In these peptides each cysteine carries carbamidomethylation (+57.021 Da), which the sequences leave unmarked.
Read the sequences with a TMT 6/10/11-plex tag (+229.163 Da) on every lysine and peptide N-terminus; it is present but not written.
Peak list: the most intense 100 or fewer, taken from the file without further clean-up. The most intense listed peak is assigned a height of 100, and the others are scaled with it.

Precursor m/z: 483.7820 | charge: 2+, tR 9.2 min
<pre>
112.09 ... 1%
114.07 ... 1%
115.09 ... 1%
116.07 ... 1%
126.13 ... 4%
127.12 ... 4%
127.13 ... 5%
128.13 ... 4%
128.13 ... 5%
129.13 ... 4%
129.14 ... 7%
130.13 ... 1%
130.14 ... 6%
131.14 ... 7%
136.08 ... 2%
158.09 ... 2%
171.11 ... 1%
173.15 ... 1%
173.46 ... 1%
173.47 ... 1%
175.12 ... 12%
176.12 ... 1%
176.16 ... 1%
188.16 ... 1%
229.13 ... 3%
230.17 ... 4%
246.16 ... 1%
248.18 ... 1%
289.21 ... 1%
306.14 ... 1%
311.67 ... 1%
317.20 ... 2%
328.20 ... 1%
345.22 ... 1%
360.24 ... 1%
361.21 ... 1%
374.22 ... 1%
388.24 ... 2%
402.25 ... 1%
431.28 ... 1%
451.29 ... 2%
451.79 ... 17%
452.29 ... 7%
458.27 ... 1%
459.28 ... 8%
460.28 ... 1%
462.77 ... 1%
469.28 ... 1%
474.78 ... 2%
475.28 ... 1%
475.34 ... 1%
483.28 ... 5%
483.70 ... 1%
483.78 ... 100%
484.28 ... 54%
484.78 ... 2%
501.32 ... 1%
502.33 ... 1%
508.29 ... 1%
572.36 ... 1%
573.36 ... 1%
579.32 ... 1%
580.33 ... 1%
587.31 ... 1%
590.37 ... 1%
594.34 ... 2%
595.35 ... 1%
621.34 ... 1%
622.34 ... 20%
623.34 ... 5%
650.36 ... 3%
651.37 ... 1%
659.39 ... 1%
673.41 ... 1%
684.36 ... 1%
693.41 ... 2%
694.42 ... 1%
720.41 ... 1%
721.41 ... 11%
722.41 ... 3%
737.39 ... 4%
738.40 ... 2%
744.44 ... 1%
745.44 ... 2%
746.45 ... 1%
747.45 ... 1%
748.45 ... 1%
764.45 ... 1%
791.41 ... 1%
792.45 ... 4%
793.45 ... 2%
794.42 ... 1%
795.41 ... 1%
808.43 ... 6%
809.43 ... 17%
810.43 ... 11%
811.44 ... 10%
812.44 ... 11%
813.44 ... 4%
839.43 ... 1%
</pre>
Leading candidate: SAAYVAR, probability 99%
Modified residues: only the fixed ones; Calculated monoisotopic mass: 965.5497 Da; Precursor mass error: -0.3 ppm; Share of listed intensity explained: 71%; Bond coverage: 6 of 6; Organism: Chaetomium thermophilum; Stretches of unproven order: none
Fragment assignments: 483.78 = precursor²⁺; 484.28 = precursor²⁺ M+1; 622.34 = b4; 175.12 = y1; 721.41 = b5; 459.28 = b3; 129.14 = reporter ion; 131.14 = reporter ion; 130.14 = reporter ion; 623.34 = b4 M+1; 127.13 = reporter ion; 128.13 = reporter ion; 230.17 = whole tag; 792.45 = b6; 129.13 = reporter ion; 128.13 = reporter ion; 126.13 = reporter ion; 127.12 = reporter ion; 229.13 = y2-NH3; 722.41 = b5 M+1; 650.36 = y6; 158.09 = y1-NH3; 136.08 = Y immonium; 594.34 = a4; 317.20 = b1; 474.78 = precursor-H2O²⁺; 388.24 = b2; 693.41 = a5; 484.78 = precursor²⁺ M+2; 793.45 = b6 M+1; 460.28 = b3 M+1; 579.32 = y5; 112.09 = R-NH3 immonium; 508.29 = y4; 246.16 = y2; 651.37 = y6 M+1; 431.28 = a3; 289.21 = a1; 328.20 = y3-NH3; 475.28 = precursor-H2O²⁺ M+1; 176.12 = y1 M+1; 764.45 = a6; 345.22 = y3; 360.24 = a2; 694.42 = a5 M+1; 595.35 = a4 M+1; 130.13 = reporter ion; 171.11 = int(VA); 580.33 = y5 M+1; 306.14 = int(AAY)

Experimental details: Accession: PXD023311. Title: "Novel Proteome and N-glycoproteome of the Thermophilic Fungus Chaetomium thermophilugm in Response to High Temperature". Species of origin: Thermochaetoides thermophila. Digest: trypsin. How were the spectra acquired? On Q Exactive Plus, using HCD.